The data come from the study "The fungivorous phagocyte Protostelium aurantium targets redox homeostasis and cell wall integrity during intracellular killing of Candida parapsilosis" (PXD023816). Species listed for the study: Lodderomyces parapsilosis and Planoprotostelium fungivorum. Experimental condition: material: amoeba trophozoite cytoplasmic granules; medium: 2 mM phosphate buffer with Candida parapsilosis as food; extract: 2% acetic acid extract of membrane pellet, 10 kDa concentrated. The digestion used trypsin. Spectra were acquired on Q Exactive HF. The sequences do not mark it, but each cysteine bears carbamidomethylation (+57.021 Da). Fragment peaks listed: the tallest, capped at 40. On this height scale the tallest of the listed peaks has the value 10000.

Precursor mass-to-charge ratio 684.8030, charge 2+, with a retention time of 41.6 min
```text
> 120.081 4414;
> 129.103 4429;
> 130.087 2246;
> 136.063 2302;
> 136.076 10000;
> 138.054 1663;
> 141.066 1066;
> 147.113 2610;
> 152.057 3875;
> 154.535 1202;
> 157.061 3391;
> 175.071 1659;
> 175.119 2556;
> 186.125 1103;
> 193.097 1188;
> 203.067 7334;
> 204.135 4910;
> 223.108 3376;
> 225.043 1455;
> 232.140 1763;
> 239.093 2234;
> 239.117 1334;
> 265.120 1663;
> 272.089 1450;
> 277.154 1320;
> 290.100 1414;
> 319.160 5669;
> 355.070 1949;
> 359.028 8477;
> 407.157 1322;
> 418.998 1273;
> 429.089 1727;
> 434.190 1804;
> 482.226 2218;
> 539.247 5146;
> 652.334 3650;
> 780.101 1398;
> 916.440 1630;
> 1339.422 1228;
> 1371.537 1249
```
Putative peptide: SDSYTYLGYDGK
Assignment confidence: 99%
Modified residues: none
Molecular formula: C61H85N13O23
Theoretical neutral mass: 1367.5881 Da
Error: +2.4 ppm
Share of listed intensity explained: 53%
Cleavages seen: 9 of 11
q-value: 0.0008
Measured neutral mass: 1367.591 Da
Stretches of unproven order: S1-D2, T5-Y6
Peak labels:
mz,ion
147.113,y1+
204.135,y2+
319.160,y3+
482.226,y4+
539.247,y5+
652.334,y6+
916.440,y8+
203.067,b2+
290.100,b3+
129.103,y1-H2O+
130.087,y1-NH3+
186.125,y2-H2O+
272.089,b3-H2O+
175.071,a2+
265.120,internal-YT
277.154,internal-YL
136.076,imm Y